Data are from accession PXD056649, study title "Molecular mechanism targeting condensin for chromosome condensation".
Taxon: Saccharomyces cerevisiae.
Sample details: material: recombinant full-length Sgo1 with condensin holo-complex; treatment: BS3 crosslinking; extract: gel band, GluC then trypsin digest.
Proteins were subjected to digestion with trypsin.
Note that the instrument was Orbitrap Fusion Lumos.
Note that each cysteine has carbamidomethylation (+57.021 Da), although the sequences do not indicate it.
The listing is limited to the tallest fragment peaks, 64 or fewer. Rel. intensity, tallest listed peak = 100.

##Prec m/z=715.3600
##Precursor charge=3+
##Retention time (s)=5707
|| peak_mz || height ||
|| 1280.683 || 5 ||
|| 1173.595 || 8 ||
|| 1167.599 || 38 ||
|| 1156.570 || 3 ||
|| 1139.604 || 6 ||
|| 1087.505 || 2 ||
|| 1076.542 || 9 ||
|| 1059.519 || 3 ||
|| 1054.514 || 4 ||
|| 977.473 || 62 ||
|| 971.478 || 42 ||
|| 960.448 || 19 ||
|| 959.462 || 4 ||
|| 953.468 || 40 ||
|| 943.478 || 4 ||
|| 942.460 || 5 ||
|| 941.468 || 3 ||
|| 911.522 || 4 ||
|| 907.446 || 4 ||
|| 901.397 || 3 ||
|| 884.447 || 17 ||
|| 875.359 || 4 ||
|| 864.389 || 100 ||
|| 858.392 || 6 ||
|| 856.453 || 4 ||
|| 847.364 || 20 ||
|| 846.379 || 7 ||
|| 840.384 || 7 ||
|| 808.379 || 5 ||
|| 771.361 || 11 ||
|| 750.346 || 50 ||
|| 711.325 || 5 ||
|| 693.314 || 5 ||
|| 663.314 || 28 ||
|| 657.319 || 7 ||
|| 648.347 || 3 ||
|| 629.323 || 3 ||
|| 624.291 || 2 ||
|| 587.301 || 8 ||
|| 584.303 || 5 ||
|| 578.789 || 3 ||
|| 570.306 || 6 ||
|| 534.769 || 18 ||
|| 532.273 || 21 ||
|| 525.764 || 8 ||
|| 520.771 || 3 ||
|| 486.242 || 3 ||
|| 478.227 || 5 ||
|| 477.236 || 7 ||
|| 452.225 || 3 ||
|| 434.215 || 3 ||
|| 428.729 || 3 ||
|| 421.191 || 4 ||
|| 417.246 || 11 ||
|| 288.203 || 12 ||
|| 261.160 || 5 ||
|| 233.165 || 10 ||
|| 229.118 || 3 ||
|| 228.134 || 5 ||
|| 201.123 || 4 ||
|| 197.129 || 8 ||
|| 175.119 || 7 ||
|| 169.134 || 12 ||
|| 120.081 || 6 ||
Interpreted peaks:
175.119 → y1
288.203 → y2
417.246 → y3
532.273 → y4
663.314 → y5
750.346 → y6
864.389 → y7
977.473 → y8
1076.542 → y9
1173.595 → y10
587.301 → y10++
942.460 → y17++
261.160 → b2
421.191 → b3
657.319 → b5
771.361 → b7
884.447 → b8
971.478 → b9
486.242 → b9++
534.769 → b10++
1167.599 → b11
584.303 → b11++
1280.683 → b12
846.379 → y7-H2O
847.364 → y7-NH3
959.462 → y8-H2O
960.448 → y8-NH3
1059.519 → y9-NH3
1156.570 → y10-NH3
578.789 → y10-NH3++
953.468 → b9-H2O
477.236 → b9-H2O++
525.764 → b10-H2O++
233.165 → a2
629.323 → a5
856.453 → a8
943.478 → a9
1139.604 → a11
169.134 → internal PV-CO
197.129 → internal PV
201.123 → internal LS
228.134 → internal LN
120.081 → imm F
Putative IDs:
- IFCVHGGLSPVLNSMDEIR | 99%
Modified residues: only the fixed ones
Error: +1.3 ppm
Share of listed intensity explained: 89%
Bonds covered: 15 of 18
Neutral mass: 2143.058 Da